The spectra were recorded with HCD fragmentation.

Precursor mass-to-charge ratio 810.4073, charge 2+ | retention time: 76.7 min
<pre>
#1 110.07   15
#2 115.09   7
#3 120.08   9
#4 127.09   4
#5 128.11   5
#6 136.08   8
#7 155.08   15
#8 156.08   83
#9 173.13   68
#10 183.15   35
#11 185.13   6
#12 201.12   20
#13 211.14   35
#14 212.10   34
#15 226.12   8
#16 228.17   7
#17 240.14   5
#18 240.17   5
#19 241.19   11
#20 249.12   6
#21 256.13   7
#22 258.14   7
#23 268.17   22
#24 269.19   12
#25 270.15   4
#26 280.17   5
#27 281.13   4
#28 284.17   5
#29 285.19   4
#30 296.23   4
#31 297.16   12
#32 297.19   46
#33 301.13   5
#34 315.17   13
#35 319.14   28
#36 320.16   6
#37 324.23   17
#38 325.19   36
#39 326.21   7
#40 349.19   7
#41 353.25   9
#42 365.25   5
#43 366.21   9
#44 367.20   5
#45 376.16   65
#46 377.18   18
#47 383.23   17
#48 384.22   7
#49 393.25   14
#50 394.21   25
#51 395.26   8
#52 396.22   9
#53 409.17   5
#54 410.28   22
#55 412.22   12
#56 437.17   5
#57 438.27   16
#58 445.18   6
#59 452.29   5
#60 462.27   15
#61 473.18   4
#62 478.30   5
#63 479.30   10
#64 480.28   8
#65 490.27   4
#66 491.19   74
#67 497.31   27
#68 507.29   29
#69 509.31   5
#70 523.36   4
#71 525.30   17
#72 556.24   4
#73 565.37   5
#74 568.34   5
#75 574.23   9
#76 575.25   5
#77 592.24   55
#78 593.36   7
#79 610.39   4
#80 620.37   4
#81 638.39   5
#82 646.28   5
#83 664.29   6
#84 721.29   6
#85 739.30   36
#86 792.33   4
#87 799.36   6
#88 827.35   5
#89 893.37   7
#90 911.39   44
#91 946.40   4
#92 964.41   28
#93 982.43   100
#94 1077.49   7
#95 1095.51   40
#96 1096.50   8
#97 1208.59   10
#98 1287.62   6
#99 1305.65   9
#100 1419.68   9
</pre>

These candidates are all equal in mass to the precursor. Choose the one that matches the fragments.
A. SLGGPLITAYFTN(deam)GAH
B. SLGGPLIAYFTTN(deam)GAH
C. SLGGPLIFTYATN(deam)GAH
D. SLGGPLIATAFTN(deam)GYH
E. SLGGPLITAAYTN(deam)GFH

Answer: D
Ion matches (b and y): 12 for A, 13 for B, 12 for C, 18 for D and 13 for E.

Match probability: 0.99
Peak labels:
982.43: y9
156.08: y1
491.19: y4
173.13: a2
376.16: y3
592.24: y5
911.39: y8
1095.51: y10
325.19: int LGGP
739.30: y6
183.15: int PL-28
211.14: int PL
212.10: int GGP
507.29: b6-18
964.41: y9-18
319.14: y2
497.31: a6
394.21: b5-18
268.17: int GPL
201.12: b2
525.30: b6
324.23: int PLI
155.08: int GP
110.07: Imm-H
315.17: b4
297.16: b4-18
412.22: b5
1208.59: y11
1419.68: y14
574.23: y5-18
1305.65: y12
120.08: Imm-F
136.08: Imm-Y
395.26: int PLIA
258.14: b3
893.37: y8-18
1077.49: y10-18
384.22: a5
185.13: int IA
320.16: int TAF
249.12: int FT
721.29: y6-18
437.17: int TN(deam)GY
638.39: b7
240.14: b3-18
301.13: y2-18
610.39: a7
127.09: int GP-28
473.18: y4-18
620.37: b7-18
792.33: y7-18